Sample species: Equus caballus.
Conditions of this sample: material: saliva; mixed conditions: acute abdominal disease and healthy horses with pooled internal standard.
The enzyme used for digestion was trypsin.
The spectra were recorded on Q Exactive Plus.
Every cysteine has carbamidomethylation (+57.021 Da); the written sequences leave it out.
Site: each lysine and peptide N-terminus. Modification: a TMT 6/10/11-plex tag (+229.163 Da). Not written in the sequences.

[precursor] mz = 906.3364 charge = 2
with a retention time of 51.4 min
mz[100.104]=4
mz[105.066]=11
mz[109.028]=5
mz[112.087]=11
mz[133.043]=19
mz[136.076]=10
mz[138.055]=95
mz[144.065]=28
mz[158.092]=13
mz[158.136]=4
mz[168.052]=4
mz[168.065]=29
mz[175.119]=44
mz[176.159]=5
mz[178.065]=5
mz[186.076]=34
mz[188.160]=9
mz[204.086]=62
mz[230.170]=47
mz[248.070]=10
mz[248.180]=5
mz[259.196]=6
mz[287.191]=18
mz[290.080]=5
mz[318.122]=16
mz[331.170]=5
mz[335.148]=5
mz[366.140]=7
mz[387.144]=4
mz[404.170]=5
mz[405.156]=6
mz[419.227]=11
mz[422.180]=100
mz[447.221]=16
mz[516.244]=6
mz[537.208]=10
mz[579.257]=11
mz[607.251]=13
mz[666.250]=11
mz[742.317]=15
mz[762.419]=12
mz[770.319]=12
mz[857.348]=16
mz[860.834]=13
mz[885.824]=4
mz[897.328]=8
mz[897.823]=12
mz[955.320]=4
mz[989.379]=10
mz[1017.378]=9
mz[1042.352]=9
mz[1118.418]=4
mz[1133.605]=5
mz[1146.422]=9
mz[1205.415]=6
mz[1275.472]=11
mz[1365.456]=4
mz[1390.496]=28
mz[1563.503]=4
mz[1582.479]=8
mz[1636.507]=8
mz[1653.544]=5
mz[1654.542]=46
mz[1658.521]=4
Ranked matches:
1) GCCYSCEEDSCR: 0.99
Mods: only the fixed ones; Theoretical neutral mass: 1810.6582 Da; Intensity explained: 56%; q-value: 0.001; Species: Equus caballus
Peak identities: 422.180 y_3, 230.170 intact tag, 175.119 y_1, 1390.496 b_9, 133.043 immonium C(cam), 287.191 b_1, 318.122 y_2-17, 447.221 b_2, 857.348 b_5, 742.317 a_4, 158.092 y_1-17, 607.251 b_3, 770.319 b_4, 897.823 prec-17(2+), 666.250 y_5, 579.257 a_3, 1275.472 b_8, 112.087 immonium R-17, 419.227 a_2, 248.070 internal-SC, 537.208 y_4, 989.379 a_6, 136.076 immonium Y, 1017.378 b_6, 1146.422 b_7, 1042.352 y_8, 897.328 prec-18(2+), 405.156 y_3-17, 1205.415 y_9, 259.196 a_1, 404.170 y_3-18, 290.080 internal-CE, 335.148 y_2, 955.320 y_7, 1118.418 a_7, 1365.456 y_10